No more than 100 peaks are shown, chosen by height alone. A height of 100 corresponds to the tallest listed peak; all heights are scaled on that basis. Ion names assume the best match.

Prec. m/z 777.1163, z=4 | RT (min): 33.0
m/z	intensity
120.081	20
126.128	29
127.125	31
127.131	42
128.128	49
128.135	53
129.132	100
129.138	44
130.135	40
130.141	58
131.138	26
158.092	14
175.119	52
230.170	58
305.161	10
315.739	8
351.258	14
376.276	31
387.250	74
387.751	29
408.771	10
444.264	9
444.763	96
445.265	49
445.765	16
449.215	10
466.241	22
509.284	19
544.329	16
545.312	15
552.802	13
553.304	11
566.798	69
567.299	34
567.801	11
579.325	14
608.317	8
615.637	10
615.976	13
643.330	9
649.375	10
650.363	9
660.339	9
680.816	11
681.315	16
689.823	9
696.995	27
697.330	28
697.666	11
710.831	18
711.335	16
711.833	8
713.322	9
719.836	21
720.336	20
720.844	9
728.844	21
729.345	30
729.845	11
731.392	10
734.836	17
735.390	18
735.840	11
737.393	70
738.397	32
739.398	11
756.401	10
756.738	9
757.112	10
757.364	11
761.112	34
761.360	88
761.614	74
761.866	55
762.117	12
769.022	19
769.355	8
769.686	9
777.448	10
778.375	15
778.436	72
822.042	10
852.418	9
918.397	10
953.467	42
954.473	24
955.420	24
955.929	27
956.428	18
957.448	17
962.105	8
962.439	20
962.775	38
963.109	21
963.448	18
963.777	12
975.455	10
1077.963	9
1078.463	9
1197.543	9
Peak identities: 120.081 is Imm-F, 126.128 is reporter, 127.125 is reporter, 127.131 is reporter, 128.128 is reporter, 128.135 is reporter, 129.132 is reporter, 129.138 is reporter, 130.135 is reporter, 130.141 is reporter, 131.138 is reporter, 158.092 is y_1-NH3, 175.119 is y_1, 230.170 is whole tag, 305.161 is y_2-NH3, 387.250 is b_3++, 387.751 is b_3++ isotope, 444.763 is b_4++, 445.265 is b_4++ isotope, 445.765 is b_4++ 2nd isotope, 449.215 is y_4-NH3, 466.241 is y_4, 509.284 is b_5++, 566.798 is b_6++, 567.299 is b_6++ isotope, 567.801 is b_6++ 2nd isotope, 579.325 is y_5, 650.363 is y_6, 734.836 is y_13++, 737.393 is y_7, 738.397 is y_7 isotope, 739.398 is y_7 2nd isotope, 761.112 is precursor-CH4SO++++, 761.360 is precursor-CH4SO++++ isotope, 761.614 is precursor-CH4SO++++ 2nd isotope, 761.866 is precursor-CH4SO++++ 3rd isotope, 852.418 is y_8, 953.467 is y_9, 954.473 is y_9 isotope, 1197.543 is y_11
Ranked matches: {"(+229.16)-AK(+229.16)DDEDM(+15.99)SVGDRDEDTDSAIGSFR": "99%"}
Modified residues: a TMT 6/10/11-plex tag on the N-terminus, a TMT 6/10/11-plex tag on K2 and oxidation on M7
Mass error: +3.7 ppm
Matched intensity: 62%
Cleavages seen: 13 of 23
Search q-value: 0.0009
From protein: Serine/threonine/tyrosine-interacting-like protein 2 (Styxl2, Q148W8)

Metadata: The sample was obtained from Mus musculus. The sample: strain: C57BL/6 background; material: tibialis anterior muscle; health: mixed: healthy and Duchenne muscular dystrophy models; multiplexed genotypes: wild type, mdx, mdx52 (3 mice each); fraction: IEF fraction 08. The protease here was trypsin. Acquisition details: instrument Q Exactive, fragmentation HCD.